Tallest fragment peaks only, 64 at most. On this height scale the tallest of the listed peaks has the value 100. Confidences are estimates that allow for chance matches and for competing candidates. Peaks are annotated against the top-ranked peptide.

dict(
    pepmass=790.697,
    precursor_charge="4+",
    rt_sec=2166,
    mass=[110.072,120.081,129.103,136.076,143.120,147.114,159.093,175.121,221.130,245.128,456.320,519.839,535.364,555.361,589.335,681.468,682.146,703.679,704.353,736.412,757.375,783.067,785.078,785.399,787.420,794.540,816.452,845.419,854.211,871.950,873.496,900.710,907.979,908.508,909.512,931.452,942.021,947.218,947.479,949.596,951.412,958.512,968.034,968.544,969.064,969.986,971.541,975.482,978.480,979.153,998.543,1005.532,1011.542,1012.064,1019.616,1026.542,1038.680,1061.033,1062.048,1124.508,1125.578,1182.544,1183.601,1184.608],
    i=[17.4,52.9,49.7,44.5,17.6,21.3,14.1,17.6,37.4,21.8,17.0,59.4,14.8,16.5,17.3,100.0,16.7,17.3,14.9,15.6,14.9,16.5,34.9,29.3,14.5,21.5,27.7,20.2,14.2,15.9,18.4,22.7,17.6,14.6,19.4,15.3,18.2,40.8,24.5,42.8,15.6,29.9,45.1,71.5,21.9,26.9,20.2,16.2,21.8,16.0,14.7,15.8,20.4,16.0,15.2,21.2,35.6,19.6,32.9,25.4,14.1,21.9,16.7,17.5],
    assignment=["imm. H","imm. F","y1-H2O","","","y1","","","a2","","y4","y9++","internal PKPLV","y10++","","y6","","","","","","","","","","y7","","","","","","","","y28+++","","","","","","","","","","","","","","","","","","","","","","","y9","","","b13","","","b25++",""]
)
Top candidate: TFSTPHGGGGPGAGPVGVKEFLAPFLPKPLVK [probable]
Formula: C150H231N37O38
Bond coverage: 8 of 31
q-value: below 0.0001
Taxon: Acididesulfobacillus acetoxydans

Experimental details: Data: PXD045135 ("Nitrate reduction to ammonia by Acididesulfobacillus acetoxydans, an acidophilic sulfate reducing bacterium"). In terms of species, the sample is from Acididesulfobacillus acetoxydans. Cleavage enzyme: trypsin. Instrument used: Orbitrap Exploris 480. Fragmentation used: HCD.